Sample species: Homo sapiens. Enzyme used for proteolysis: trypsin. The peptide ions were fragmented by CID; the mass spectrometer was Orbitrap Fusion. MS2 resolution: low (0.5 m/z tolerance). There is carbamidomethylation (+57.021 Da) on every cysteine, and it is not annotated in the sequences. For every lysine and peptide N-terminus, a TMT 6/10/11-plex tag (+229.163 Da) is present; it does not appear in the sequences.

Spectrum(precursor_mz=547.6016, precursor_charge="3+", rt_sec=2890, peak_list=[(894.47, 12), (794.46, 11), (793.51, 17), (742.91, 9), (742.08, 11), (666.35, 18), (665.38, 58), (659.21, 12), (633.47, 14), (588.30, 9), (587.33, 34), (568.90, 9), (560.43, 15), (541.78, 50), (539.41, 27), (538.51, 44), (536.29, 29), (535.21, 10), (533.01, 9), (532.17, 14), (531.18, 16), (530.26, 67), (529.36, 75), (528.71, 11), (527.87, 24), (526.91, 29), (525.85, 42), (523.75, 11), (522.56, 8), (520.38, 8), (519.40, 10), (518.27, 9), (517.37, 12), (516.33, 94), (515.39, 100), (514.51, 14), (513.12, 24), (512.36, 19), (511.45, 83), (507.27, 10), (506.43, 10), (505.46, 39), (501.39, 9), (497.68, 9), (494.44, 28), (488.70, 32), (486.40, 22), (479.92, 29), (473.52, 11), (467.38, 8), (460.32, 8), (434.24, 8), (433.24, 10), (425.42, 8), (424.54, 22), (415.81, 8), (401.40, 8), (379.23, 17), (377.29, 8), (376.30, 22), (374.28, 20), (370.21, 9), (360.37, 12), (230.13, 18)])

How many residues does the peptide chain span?
Peptide length = 9 residues.

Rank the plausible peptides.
{"GYHCTQCEK": "very strong, 99%"}

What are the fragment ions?
b4^2+ (374.28) | y1 (376.30) | b6^2+ (488.70) | y2 (505.46) | y2 isotope (506.43) | p-H2O^3+ (541.78) | b7^2+ (568.90) | b3 (587.33) | b3 isotope (588.30) | b8^2+ (633.47) | y3 (665.38) | y3 isotope (666.35) | y4 (793.51) | y4 isotope (794.46) | y5 (894.47)

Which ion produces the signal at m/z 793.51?
The peak at m/z 793.51 belongs to y4, i.e. the last 4 residues (QCEK), charge 1+.

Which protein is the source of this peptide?
Zinc finger and BTB domain-containing protein 11 (ZBTB11, O95625), residues 765 to 773.

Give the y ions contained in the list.
y1, y2, y3, y4 and y5.

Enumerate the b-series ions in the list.
b3, b4, b6, b7 and b8.